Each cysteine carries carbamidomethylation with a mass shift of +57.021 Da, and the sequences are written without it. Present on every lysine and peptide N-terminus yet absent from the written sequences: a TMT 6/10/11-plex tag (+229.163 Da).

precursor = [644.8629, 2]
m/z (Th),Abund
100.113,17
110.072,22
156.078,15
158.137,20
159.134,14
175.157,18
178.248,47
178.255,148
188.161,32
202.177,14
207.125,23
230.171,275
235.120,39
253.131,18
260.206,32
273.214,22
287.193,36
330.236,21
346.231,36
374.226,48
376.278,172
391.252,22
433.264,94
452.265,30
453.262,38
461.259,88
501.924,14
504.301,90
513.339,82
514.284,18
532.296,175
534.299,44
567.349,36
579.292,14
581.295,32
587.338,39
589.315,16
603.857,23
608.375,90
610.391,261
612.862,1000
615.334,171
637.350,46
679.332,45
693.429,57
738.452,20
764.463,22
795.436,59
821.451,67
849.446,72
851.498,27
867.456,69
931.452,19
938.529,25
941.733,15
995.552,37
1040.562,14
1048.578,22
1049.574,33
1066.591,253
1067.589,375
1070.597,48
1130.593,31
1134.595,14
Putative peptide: GSSAM[+15.9949]PHK
Assignment confidence: near certain
Modifications: oxidation on M5 | Chemical formula: C49[13C]8H95N13[15N]2O16S | Calculated mass: 1287.7011 Da | Precursor error: +7.9 ppm | Intensity explained: 58% | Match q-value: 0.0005 | Neutral mass: 1287.711 Da | Residues whose order the peaks leave open: none
Marked peaks: p-CH4SO++ 612.862, intact tag 230.171, y3 610.391, b4 532.296, y1 376.278, b5-CH4SO 615.334, a3 433.264, a4 504.301, b3 461.259, y2 513.339, b7-CH4SO 849.446, y4-CH4SO 693.429, b2 374.226, b5 679.332, b1 287.193, a2 346.231, y6-CH4SO 851.498, y7-CH4SO 938.529, y5-CH4SO 764.463, immonium H 110.072, b4-H2O 514.284

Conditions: The sample was sourced from Desulfitobacterium hafniense DCB-2. Desulfitobacterium hafniense strain DCB-2 was grown in six conditions (pyruvate fermentation and five respiratory combinations of electron donors: pyruvate, lactate, H2; and acceptors: fumarate, the organohalide 3-chloro-4-hydroxyphenylacetate) to identify proteins linked to each energy metabolism. Triplicate cultures (18 samples) were split over two TMT10plex sets with a pooled bridge channel, each set fractionated into 12 OFF-Gel fractions. Recorded for this sample: strain: DCB-2; material: cells; extract: OFF-Gel peptide fraction; fraction: 12. Cleaved with trypsin. Acquisition: HCD on Orbitrap Fusion Lumos.